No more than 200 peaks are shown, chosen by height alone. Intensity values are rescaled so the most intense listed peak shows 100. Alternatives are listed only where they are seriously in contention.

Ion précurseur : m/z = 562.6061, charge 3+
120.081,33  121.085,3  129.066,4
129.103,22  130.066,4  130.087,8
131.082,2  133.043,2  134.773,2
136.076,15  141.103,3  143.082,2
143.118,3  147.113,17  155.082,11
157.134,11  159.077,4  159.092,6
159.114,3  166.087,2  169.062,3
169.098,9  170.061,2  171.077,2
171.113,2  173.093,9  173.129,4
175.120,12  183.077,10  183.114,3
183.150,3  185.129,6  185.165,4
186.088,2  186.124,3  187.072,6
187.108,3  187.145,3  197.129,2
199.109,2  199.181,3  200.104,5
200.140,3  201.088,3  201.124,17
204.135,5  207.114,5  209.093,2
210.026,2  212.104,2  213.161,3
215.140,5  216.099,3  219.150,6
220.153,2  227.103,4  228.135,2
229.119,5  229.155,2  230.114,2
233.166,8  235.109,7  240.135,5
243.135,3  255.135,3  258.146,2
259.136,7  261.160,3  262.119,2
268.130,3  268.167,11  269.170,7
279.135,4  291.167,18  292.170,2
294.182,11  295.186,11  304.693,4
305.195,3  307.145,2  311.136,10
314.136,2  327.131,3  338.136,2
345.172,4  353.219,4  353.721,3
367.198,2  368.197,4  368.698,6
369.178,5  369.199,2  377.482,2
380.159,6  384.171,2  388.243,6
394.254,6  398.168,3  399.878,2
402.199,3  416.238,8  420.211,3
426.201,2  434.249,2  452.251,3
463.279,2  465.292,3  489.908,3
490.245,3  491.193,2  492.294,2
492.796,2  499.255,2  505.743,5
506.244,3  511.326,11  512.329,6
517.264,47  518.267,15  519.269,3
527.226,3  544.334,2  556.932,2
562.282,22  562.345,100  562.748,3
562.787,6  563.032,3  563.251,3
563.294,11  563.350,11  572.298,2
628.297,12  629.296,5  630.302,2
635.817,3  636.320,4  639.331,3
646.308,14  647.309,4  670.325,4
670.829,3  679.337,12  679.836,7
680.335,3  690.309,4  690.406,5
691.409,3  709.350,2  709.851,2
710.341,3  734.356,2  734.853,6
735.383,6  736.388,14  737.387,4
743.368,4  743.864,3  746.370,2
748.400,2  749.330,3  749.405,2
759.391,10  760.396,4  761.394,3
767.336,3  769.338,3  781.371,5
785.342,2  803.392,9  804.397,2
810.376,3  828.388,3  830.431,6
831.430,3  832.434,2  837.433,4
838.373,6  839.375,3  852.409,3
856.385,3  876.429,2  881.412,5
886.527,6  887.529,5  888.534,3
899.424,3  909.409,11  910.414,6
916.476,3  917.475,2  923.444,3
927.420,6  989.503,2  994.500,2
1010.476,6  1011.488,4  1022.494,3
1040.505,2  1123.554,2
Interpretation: unassigned

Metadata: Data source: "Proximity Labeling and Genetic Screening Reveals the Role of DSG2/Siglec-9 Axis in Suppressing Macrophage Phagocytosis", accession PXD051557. Taxonomy: Homo sapiens. Sample conditions: strain: A375 melanoma cell line; material: cells; extract: streptavidin enrichment of biotinylated proteins. enzyme=trypsin. The spectra come from Q Exactive, and fragmentation was by HCD.